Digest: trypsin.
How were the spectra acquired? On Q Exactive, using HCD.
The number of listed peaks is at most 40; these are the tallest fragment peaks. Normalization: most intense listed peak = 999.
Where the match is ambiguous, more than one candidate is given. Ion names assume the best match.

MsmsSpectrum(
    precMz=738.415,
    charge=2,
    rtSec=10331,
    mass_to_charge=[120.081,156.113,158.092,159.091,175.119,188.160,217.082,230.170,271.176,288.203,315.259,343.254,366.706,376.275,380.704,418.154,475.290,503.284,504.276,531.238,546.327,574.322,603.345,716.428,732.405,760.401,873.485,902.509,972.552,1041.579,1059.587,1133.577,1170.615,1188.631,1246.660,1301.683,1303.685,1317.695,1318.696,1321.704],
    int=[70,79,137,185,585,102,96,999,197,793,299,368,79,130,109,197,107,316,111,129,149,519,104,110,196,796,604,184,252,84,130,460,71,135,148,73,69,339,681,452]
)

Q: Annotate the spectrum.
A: 158.09 = y1-NH3, 159.09 = Imm-W, 175.12 = y1, 217.08 = int SE, 230.17 = intact tag, 271.18 = y2-NH3, 288.20 = y2, 315.26 = a1, 343.25 = b1, 418.15 = int C[+57.0215]AW, 475.29 = a2, 503.28 = b2, 504.28 = y4, 531.24 = int C[+57.0215]AWL, 546.33 = a3, 574.32 = b3, 603.35 = y5, 716.43 = y6, 732.41 = a4, 760.40 = b4, 873.49 = b5, 902.51 = y7, 972.55 = b6, 1041.58 = b7-H2O, 1059.59 = b7, 1133.58 = y9, 1170.62 = b8-H2O, 1188.63 = b8

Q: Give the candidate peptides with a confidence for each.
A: [+229.1629]-LC[+57.0215]AWLVSELR, probability 99%

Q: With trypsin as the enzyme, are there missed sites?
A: Zero.